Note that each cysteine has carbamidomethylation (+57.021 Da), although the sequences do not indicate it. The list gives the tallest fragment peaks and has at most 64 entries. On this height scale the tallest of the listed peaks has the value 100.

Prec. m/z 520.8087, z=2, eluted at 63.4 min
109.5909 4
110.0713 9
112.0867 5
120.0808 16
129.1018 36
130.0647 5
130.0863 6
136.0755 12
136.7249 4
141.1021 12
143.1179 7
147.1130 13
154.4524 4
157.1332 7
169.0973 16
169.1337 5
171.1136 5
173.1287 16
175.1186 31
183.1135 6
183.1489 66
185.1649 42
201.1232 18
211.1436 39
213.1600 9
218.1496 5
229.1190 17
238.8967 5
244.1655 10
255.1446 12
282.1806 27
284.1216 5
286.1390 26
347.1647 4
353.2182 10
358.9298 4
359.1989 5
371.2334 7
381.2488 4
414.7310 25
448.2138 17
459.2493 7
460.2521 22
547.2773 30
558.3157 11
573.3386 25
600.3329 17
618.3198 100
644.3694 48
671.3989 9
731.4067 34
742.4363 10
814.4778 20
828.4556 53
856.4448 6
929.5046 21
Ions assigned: 175.12 y1 +R, 347.16 y3 +GD, 448.21 y4 +T, 547.28 y5 +V, 618.32 y6 +A, 731.41 y7 +L, 828.46 y8 +P, 414.73 y8²⁺, 213.16 b2 +LV, 185.16 a2, 282.18 int. PLA, 381.25 int. VPLA, 112.09 imm. R-NH3
Proposed sequence: LVPLAVTGDR 99%
Precursor mass error: +0.2 ppm | Explained intensity: 39% | Protein match: Extra-cytoplasmic solute receptor protein (bug, Q1LD59) | Position in protein: 219-228 | Measured neutral mass: 1039.603 Da
Looks chimeric with: LDGLAITSPR (2+), giving 229.12 b2, 286.14 b3, 460.25 y4, 573.34 y5, 644.37 y6, 814.48 y8, 929.50 y9

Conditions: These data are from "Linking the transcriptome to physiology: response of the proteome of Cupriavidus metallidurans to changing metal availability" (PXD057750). The sample was taken from Cupriavidus metallidurans CH34. Conditions of this sample: medium: Tris-buffered mineral salt medium with sodium gluconate. The sample was digested using trypsin. MS instrument: Orbitrap Exploris 480 | fragmentation: HCD.